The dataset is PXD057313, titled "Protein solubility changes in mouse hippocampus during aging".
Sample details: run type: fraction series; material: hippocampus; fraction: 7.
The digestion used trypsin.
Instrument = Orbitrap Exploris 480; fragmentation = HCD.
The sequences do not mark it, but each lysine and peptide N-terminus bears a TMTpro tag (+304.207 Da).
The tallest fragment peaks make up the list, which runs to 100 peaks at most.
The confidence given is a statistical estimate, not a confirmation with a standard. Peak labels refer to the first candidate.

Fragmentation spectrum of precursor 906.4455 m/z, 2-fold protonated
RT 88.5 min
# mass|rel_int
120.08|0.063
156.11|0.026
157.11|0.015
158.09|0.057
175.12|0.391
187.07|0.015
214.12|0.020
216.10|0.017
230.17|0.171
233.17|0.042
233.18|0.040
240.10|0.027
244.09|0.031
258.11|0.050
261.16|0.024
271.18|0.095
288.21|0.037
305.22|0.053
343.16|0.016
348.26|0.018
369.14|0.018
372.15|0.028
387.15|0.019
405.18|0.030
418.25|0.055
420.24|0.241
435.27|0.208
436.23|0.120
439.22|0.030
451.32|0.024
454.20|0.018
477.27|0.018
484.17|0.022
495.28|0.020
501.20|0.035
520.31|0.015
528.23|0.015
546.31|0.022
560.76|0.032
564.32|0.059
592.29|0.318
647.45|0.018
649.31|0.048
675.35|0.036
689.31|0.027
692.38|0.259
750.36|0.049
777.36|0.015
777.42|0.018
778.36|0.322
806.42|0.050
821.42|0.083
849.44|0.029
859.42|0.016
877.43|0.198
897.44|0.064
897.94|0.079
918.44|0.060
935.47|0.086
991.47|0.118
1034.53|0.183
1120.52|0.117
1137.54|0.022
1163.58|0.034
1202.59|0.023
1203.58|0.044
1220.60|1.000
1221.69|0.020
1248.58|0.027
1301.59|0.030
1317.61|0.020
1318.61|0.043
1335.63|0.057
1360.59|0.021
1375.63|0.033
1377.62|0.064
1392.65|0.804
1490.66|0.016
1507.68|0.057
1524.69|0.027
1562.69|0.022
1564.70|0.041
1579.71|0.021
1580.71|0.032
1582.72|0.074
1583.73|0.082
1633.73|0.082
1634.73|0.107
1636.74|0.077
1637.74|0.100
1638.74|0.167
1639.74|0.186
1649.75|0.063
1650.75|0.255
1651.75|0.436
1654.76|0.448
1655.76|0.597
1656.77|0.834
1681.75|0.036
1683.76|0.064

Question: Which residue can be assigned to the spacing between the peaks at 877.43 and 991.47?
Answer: The difference is 114.04, which corresponds to asparagine (N), residue mass 114.04.

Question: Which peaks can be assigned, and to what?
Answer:
175.12 y1 +R
288.21 y2 +L
435.27 y3 +F
564.32 y4 +E
692.38 y5 +Q
821.42 y6 +E
935.47 y7 +N
1034.53 y8 +V
1163.58 y9 +E
1220.60 y10 +G
1335.63 y11 +D
1392.65 y12 +G
420.24 b1 +D
477.27 b2 +G
592.29 b3 +D
649.31 b4 +G
778.36 b5 +E
877.43 b6 +V
991.47 b7 +N
1120.52 b8 +E
1248.58 b9 +Q
1377.62 b10 +E
1524.69 b11 +F
157.11 y1-H2O
158.09 y1-NH3
271.18 y2-NH3
418.25 y3-NH3
546.31 y4-H2O
675.35 y5-NH3
918.44 y7-NH3
1202.59 y10-H2O
1203.58 y10-NH3
1317.61 y11-H2O
1318.61 y11-NH3
1375.63 y12-NH3
859.42 b6-H2O
1360.59 b10-NH3
750.36 a5
849.44 a6
897.44 precursor-H2O²⁺
897.94 precursor-NH3²⁺
187.07 int GE
214.12 int VN
216.10 int NE-CO
233.17 int FL-CO
240.10 int EQ-H2O
244.09 int NE
258.11 int EQ
261.16 int FL
343.16 int EVN
369.14 int EQE-H2O
372.15 int NEQ
387.15 int EQE
405.18 int QEF
501.20 int NEQE
120.08 F immonium
305.22 whole tag

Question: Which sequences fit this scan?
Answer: DGDGEVNEQEFLR (confident)

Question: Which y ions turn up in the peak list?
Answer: y1, y2, y3, y4, y5, y6, y7, y8, y9, y10, y11 and y12.